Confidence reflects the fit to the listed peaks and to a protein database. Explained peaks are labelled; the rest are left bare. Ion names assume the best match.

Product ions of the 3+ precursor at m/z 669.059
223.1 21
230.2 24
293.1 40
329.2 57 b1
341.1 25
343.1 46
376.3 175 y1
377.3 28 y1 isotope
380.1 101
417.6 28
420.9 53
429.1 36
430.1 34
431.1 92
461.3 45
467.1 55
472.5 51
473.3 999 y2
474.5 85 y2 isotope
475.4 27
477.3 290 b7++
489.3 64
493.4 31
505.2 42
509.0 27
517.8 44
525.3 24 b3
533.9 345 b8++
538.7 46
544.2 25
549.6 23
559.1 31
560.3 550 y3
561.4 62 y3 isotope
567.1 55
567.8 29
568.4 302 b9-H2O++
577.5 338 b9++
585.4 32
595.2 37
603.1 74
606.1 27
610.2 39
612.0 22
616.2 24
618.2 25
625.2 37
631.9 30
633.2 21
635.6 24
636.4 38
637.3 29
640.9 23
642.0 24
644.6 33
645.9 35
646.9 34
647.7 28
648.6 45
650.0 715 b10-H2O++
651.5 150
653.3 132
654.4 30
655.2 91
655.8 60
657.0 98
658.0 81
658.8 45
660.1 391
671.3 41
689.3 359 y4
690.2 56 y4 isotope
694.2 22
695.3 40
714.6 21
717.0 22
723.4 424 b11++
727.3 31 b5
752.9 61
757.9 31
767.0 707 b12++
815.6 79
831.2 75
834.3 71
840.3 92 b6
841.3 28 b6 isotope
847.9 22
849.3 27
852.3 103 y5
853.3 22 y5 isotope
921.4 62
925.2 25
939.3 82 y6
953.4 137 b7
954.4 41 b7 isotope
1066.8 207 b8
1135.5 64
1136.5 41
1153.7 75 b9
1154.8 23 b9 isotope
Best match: [TMT6plex]-VPVSDLLLSYESPK[TMT6plex], almost certain, 99%
Mods: a TMT 6/10/11-plex tag on the N-terminus and a TMT 6/10/11-plex tag on K14
Elemental formula: C87[13C]8H155N17[15N]2O27
Calculated monoisotopic mass: 2004.1549 Da
Cleavages seen: 11 of 13
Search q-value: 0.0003
From protein: Tubulin-specific chaperone E (TBCE, Q15813)
Location: 484-497
Species: Homo sapiens
Stretches of unproven order: P2-V3, S4-D5

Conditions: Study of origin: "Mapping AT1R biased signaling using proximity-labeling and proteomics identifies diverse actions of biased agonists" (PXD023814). The sample was obtained from Homo sapiens. Experimental condition: material: cells (streptavidin-enriched proximity-labeled proteins); genotype: doxycycline-inducible AT1R-APEX overexpression; extract: biotin-streptavidin enrichment; method: TMT multiplexed labeling, Orbitrap. Digestion was done with trypsin. Ion dissociation was performed by CID. Fragment tolerance: 0.5 m/z.